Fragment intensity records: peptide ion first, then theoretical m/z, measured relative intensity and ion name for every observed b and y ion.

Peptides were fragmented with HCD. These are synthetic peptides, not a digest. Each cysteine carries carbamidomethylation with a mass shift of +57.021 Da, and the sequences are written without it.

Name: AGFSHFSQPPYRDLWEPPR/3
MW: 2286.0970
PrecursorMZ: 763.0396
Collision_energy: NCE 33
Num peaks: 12
129.066 8 b2
175.119 79 y1
276.134 13 b3
498.267 8 y4
684.346 37 y5
688.331 40 b12^2
734.326 15 b7
745.844 23 b13^2
1008.474 9 b17^2
1219.553 10 b11
1375.654 100 b12
1490.681 62 b13

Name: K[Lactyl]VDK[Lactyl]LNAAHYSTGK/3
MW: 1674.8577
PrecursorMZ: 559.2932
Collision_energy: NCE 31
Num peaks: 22
147.113 100 y1
204.134 21 y2
300.192 48 b2
305.182 17 y3
308.171 2 b4^2
346.672 14 y6^2
392.214 7 y4
415.219 7 b3
457.253 24 b7^2
474.730 22 y9^2
492.772 17 b8^2
555.277 37 y5
615.335 50 b4
686.349 16 b11^2
688.844 66 y12^2
692.336 25 y6
728.419 1 b5
738.378 8 y13^2
763.373 24 y7
834.410 4 y8
948.453 15 y9
1061.537 25 y10

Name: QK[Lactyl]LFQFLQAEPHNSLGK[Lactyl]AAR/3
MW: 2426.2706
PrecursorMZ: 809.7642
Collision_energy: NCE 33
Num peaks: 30
175.119 8 y1
246.156 3 y2
317.193 5 y3
329.182 24 b2
442.266 10 b3
489.276 1 b7^2
513.278 11 y9^2
517.309 2 y4
553.306 4 b8^2
561.804 36 y10^2
574.331 12 y5
589.334 2 b4
661.844 7 y12^2
687.415 6 y6
725.873 6 y13^2
774.447 11 y7
782.416 12 y14^2
855.950 16 y15^2
864.461 4 b6
888.490 29 y8
919.979 5 y16^2
993.513 7 y17^2
1025.549 10 y9
1050.055 4 y18^2
1122.601 100 y10
1251.644 16 y11
1322.681 24 y12
1450.740 13 y13
1563.824 3 y14
1710.892 3 y15

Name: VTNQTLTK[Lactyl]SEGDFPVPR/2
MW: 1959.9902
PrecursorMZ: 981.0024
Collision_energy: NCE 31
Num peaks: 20
175.119 54 y1
201.123 10 b2
272.172 100 y2
315.166 9 b3
371.240 20 y3
468.293 53 y4
544.273 23 b5
615.361 79 y5
657.357 2 b6
673.825 7 b12^2
759.894 6 y13^2
787.410 14 y7
845.420 4 b15^2
916.452 16 y8
1003.484 63 y9
1203.600 52 y10
1304.648 94 y11
1417.732 36 y12
1518.780 28 y13
1760.881 5 y15

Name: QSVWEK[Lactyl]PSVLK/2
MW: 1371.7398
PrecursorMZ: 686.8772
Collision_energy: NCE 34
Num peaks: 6
147.113 25 y1
216.098 9 b2
260.197 7 y2
315.166 9 b3
446.297 7 y4
543.350 100 y5

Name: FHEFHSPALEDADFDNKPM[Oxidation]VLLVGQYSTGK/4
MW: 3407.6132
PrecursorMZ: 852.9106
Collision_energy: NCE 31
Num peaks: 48
143.071 8 b2^2
147.113 52 y1
204.134 11 y2
285.135 100 b2
305.182 26 y3
342.172 13 y6^2
392.214 18 y4
393.172 13 b6^2
414.177 29 b3
477.217 67 b8^2
533.759 26 b9^2
555.277 19 y5
561.246 17 b4
598.280 32 b10^2
655.794 24 b11^2
691.312 8 b12^2
698.305 12 b5
700.354 16 y19^3
704.879 40 y13^2
740.357 40 y7
748.826 14 b13^2
768.926 15 y14^2
785.337 27 b6
822.360 3 b14^2
825.948 41 y15^2
839.426 88 y8
857.406 4 b22^3
875.435 4 y24^3
883.461 6 y16^2
890.428 3 b23^3
904.446 7 y25^3
952.510 15 y9
953.426 17 b8
956.995 18 y17^2
1000.942 5 b17^2
1006.476 3 b26^3
1014.509 9 y18^2
1042.169 21 y28^3
1065.594 10 y10
1066.510 10 b9
1107.541 22 y20^2
1172.062 14 y21^2
1195.553 15 b10
1229.063 20 b21^2
1264.123 13 y23^2
1310.580 12 b11
1408.750 12 y13
1496.644 3 b13

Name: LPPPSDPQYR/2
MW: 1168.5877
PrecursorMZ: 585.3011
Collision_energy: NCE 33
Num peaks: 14
175.119 5 y1
211.144 28 b2
308.197 2 b3
338.182 1 y2
431.706 19 y7^2
480.233 59 y8^2
528.759 32 y9^2
563.294 73 y4
607.309 1 b6
678.321 2 y5
765.353 6 y6
862.405 35 y7
959.458 100 y8
1056.511 2 y9

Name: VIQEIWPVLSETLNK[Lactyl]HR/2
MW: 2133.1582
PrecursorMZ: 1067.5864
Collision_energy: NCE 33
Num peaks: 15
175.119 14 y1
213.160 7 b2
341.218 12 b3
470.261 34 b4
583.345 8 b5
626.337 3 y4
683.378 5 y11^2
776.418 6 y12^2
840.469 5 y6
1056.543 16 y8
1169.627 12 y9
1268.696 5 y10
1365.749 100 y11
1551.828 33 y12
1664.912 7 y13